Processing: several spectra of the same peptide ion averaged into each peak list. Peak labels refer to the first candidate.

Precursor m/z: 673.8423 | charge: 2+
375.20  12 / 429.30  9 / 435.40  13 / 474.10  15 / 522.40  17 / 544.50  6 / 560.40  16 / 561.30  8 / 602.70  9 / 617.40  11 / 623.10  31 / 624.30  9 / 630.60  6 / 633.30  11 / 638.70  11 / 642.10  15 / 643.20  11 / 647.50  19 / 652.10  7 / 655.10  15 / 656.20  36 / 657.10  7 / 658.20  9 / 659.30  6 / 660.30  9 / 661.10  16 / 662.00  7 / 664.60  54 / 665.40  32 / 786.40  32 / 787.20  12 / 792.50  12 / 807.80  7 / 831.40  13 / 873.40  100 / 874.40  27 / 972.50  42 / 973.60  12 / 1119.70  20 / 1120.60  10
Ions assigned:
y3: 435.40
y4: 522.40
y5: 623.10
y6: 786.40
y7: 873.40
y8: 972.50
y9: 1119.70
y9^2: 560.40
y10^2: 617.40
b3: 375.20
b4: 474.10
precursor-H2O^2: 664.60
y7 13C: 874.40
y8 13C: 973.60
y9 13C: 1120.60
Proposed peptides:
  LNM[Oxidation]VSYTSFLR	99%
Theoretical neutral mass: 1345.6700 Da; Matched intensity: 58%; Protein: BAG family molecular chaperone regulator 1B (bag102, O59739); Residues whose order the peaks leave open: F9-R11

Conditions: The sample was sourced from Schizosaccharomyces pombe. Fragmentation by CID. Fragment m/z values are accurate only to about 0.5.